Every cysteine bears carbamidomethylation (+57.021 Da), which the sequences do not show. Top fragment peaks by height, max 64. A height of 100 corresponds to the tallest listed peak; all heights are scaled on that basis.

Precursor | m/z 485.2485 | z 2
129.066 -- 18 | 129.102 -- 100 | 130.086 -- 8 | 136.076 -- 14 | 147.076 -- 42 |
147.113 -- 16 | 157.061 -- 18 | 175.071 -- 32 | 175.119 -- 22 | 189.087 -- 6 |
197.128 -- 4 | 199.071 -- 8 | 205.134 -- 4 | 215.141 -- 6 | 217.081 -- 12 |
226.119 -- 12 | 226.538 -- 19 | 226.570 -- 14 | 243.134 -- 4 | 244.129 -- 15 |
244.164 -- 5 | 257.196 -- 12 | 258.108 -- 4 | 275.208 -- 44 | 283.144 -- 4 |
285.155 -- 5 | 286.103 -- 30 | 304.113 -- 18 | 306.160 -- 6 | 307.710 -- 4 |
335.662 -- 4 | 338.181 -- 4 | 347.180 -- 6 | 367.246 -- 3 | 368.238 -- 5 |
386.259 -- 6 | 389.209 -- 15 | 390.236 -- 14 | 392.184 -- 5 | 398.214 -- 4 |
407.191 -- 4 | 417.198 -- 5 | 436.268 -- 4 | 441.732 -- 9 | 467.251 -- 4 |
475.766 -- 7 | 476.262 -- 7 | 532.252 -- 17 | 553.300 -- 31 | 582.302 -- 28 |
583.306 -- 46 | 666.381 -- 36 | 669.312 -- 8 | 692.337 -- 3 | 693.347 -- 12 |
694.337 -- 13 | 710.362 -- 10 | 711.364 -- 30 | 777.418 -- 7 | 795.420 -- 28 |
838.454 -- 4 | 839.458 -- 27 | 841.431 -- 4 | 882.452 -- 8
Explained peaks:
- 129.102: y1-18
- 130.086: y1-17
- 136.076: immonium Y
- 147.076: a2
- 147.113: y1
- 157.061: b2-18
- 175.071: b2
- 189.087: internal SE-28
- 199.071: internal SE-18
- 215.141: internal EL-28
- 217.081: internal SE
- 243.134: internal EL
- 244.129: internal DK
- 257.196: y2-18
- 275.208: y2
- 286.103: b3-18
- 304.113: b3
- 389.209: y6-18(2+)
- 390.236: y3
- 392.184: internal LYD
- 398.214: y6(2+)
- 407.191: internal YDK
- 417.198: b4
- 441.732: y7(2+)
- 553.300: y4
- 666.381: y5
- 777.418: y6-18
- 795.420: y6
- 882.452: y7
Suggested sequence: SSELYDKK (confidence 99%)
PTMs: none
Chemical formula: C42H68N10O16
Calculated mass: 968.4815 Da
Share of listed intensity explained: 60%
Bond coverage: 7 of 7
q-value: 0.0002
Source protein: Cellobiose phosphorylase (Ferpe_0439, H9UAN6)
Location: 849-856
Order taken from the database: none

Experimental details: Sample organism: Fervidobacterium pennivorans DSM 9078. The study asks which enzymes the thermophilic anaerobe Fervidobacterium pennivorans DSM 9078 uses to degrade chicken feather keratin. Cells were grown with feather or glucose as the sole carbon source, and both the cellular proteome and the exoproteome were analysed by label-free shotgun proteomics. Experimental condition: strain: DSM 9078; genome: CP003260. The proteins had been digested by trypsin. Note that the instrument was Orbitrap Exploris 480.